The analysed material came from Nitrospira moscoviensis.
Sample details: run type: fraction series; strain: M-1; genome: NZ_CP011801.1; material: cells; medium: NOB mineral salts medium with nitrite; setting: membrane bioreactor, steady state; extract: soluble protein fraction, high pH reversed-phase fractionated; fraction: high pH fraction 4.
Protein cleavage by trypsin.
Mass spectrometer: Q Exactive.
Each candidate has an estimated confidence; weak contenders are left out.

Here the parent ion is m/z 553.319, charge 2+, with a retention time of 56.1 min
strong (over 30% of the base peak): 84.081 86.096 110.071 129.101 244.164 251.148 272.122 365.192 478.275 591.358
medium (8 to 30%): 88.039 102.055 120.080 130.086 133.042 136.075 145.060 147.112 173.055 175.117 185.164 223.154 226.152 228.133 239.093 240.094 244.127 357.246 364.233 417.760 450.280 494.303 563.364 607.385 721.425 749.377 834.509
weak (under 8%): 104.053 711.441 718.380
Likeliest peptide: DGVLNLHLPK (very strong)
Neutral mass: 1104.623 Da
Peak labels:
mz,ion
84.081,immonium K-NH3
86.096,immonium L/I
88.039,a1
110.071,immonium H
129.101,y1-H2O
130.086,y1-NH3
145.060,a2
147.112,y1
173.055,b2
223.154,internal LH-CO
226.152,y2-H2O
228.133,internal LN
244.127,a3
244.164,y2
251.148,internal LH
272.122,b3
357.246,y3
364.233,internal LHL
365.192,internal NLH
417.760,y7^2
478.275,internal LNLH
494.303,y4
607.385,y5
721.425,y6
749.377,b7
834.509,y7